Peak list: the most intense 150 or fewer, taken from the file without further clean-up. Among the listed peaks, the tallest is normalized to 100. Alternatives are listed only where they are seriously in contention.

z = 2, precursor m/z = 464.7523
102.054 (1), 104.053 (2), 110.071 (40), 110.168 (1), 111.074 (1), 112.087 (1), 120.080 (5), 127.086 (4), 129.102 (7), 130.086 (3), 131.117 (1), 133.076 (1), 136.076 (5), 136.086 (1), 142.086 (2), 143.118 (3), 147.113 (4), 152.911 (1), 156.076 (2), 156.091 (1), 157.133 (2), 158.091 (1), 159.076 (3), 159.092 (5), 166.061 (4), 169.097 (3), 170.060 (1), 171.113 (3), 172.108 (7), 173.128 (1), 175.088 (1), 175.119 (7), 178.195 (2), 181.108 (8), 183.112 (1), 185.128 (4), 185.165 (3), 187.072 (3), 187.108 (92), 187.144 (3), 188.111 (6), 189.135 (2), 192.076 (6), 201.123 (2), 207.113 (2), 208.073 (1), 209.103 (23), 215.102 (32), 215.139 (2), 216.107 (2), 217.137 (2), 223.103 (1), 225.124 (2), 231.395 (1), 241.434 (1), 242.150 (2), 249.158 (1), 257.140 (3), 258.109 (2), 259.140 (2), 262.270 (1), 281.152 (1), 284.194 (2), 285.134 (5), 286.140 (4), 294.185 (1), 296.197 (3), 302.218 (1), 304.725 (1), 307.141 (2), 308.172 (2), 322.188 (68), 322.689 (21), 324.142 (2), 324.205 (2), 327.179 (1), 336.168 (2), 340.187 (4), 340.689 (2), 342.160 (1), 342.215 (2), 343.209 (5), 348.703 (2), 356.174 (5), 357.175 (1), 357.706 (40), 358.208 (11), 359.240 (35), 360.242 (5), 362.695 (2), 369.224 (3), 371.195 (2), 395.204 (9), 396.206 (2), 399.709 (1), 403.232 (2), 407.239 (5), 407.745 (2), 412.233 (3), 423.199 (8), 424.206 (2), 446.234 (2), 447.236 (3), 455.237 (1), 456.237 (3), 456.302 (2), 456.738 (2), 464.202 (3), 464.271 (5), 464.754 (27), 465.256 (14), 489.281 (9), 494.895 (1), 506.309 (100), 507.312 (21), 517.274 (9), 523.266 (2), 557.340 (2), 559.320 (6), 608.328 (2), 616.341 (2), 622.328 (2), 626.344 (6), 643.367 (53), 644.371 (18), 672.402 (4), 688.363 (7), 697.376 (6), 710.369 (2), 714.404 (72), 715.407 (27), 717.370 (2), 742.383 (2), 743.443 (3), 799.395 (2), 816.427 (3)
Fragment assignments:
y1	189.135
y2	302.218
y3	359.240
y4	506.309
y5	643.367
y5^2	322.188
y6	714.404
y6^2	357.706
y7^2	407.239
b2	215.102
b4	423.199
y1-NH3	172.108
y3-NH3	342.215
y4-NH3	489.281
y5-NH3	626.344
y6-NH3	697.376
a2	187.108
a4	395.204
prec-NH3^2	456.237
prec^2	464.754
int. VA-CO	143.118
int. VA	171.113
int. AH-CO	181.108
int. AH	209.103
int. HF-CO	257.140
int. HF	285.134
int. VAH	308.172
int. AHF	356.174
int. VAHF	455.237
H immonium	110.071
F immonium	120.080
H immonium+i	111.074
a2+i	188.111
b2+i	216.107
y5^2+i	322.689
int. AHF+i	357.175
y6^2+i	358.208
y3+i	360.242
a4+i	396.206
prec-NH3^2+i	456.738
prec^2+i	465.256
y4+i	507.312
y5+i	644.371
y6+i	715.407
Sequence: DVAHFGIR[Methyl] [0.90]
Modified residues: methylation on R8
Calculated monoisotopic mass: 927.4926 Da
Matched intensity: 78%
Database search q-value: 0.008
Taxon: Homo sapiens
Residues whose order the peaks leave open: none

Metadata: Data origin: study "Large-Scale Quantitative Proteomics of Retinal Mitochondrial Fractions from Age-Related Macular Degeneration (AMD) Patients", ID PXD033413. Species sampled: Homo sapiens. Sample conditions: material: retinal pigment epithelium, organelle-enriched fraction; clinical group: no AMD (Minnesota Grading System stage 1). Proteolysis: trypsin. Source instrument: Orbitrap Fusion Lumos.